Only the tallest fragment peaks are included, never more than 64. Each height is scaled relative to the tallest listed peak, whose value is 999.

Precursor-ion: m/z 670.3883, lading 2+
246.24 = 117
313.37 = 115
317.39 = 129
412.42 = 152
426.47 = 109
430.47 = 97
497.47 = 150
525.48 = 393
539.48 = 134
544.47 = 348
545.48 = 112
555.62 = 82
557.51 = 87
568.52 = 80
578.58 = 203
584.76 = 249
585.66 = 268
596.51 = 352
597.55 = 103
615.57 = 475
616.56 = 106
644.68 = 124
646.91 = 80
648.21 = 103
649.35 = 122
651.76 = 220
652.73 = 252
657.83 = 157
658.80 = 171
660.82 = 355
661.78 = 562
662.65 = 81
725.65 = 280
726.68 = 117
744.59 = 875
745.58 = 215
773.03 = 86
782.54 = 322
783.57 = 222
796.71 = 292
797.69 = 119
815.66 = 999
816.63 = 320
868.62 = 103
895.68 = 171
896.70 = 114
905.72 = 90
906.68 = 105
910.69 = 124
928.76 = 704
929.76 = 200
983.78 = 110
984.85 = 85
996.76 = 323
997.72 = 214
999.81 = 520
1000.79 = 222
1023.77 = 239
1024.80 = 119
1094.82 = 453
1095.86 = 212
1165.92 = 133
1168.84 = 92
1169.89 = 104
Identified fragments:
ion	m/z
y2 +AR	246.24
y3 +A	317.39
y4 +L	430.47
y5 +N	544.47
y6 +A	615.57
y7 +E	744.59
y8 +A	815.66
y9 +L	928.76
y10 +A	999.81
y12 +GL	1169.89
y12^2	585.66
b5	412.42
b6 +L	525.48
b7 +A	596.51
b8 +E	725.65
b9 +A	796.71
b10 +N	910.69
b11 +L	1023.77
b12 +A	1094.82
b13 +A	1165.92
b7-H2O	578.58
a4	313.37
a6	497.47
a7	568.52
prec-H2O^2	661.78
y5 isotope	545.48
y6 isotope	616.56
b8 isotope	726.68
y7 isotope	745.58
b9 isotope	797.69
y8 isotope	816.63
y9 isotope	929.76
y10 isotope	1000.79
b11 isotope	1024.80
b12 isotope	1095.86
Peptide: AVGLALAEANLAAR (99%)
Elemental formula: C58H102N18O18; Monoisotopic mass: 1338.7619 Da; Backbone bonds with an ion: 11 of 13; Peptide ends: one end was not made by the enzyme; Order not shown by the fragments: A1-V2, G3-L4

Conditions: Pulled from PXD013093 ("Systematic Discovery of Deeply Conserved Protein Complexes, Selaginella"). The specimen is from Selaginella moellendorffii. Native extract in Tris/NaCl/NP40 buffer; SEC or triple-column ion exchange (PolyWax, PolyWax, PolyCAT) HPLC fractionation; SP3 or ultrafiltration buffer exchange, reduction/alkylation, trypsin digest, C18 desalting; 75 min data-dependent LC-MS/MS on Orbitrap Fusion/Lumos. Conditions of this sample: run type: fraction series; material: green tissue; extract: native protein extract, size exclusion chromatography; fraction: SEC fraction 23. Cleaved with trypsin. What were the spectra measured on? Orbitrap Fusion Lumos. Fragment m/z values are accurate only to about 0.5.